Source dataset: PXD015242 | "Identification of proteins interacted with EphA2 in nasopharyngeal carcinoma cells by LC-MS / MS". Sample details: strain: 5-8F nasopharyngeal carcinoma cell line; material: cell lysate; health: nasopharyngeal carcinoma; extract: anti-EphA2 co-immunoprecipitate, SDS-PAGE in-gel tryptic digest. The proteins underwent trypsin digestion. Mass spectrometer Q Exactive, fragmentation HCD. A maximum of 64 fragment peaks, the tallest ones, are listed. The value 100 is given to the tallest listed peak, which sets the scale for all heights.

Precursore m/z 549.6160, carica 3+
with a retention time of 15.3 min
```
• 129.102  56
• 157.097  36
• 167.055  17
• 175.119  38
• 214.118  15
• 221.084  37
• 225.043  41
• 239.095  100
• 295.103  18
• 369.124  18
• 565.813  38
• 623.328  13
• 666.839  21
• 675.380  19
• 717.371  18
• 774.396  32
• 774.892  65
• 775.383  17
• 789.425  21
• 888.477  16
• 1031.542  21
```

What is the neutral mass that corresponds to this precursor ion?
Computed: 1645.826 Da. Method: (m/z − 1.00728) × 3.

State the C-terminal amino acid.
Arginine (R)

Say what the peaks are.
* 129.102 = a2
* 565.813 = y9²⁺
* 175.119 = y1
* 157.097 = b2
* 774.396 = y14²⁺
* 666.839 = y11²⁺
* 789.425 = y6
* 1031.542 = y8
* 675.380 = y5
* 717.371 = y12²⁺
* 888.477 = y7
* 214.118 = b3
* 623.328 = y10²⁺

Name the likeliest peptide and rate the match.
VGGTSDVE(me)VNEKKDR
Confidence: high
Other contenders: n/a

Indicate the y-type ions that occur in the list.
y1, y5, y6, y7, y8, y9, y10, y11, y12 and y14.

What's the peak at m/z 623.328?
m/z 623.328, ion y10²⁺, the last 10 residues (DVEVNEKKDR), charge 2+.